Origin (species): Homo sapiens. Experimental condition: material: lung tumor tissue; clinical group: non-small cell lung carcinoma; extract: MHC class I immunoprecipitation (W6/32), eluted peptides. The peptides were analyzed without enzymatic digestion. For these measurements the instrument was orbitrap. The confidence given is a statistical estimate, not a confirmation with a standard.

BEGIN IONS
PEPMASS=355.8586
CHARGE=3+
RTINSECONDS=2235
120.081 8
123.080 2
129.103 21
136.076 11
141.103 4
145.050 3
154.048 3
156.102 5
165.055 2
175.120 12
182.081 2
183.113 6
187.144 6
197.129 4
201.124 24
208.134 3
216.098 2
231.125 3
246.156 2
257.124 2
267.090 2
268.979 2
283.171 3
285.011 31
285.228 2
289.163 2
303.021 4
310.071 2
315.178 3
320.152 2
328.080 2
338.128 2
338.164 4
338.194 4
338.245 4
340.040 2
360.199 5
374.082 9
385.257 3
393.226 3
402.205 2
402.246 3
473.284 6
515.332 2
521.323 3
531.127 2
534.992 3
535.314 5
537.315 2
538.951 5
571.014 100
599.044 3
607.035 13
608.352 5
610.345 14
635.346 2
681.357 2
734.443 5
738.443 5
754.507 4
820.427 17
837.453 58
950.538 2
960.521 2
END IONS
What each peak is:
- y7, 837.453
- a2, 201.124
- y1, 175.120
- immonium F, 120.081
- y6, 734.443
- y4, 521.323
- y3, 393.226
- y8, 950.538
- y2, 246.156
Top candidate: DICGRKFAR, 99%
Calculated mass: 1064.5549 Da
Error: -0.9 ppm
Protein: Early growth response protein 1 (EGR1, P18146)
Position in protein: 399-407
Order taken from the database: G4-R5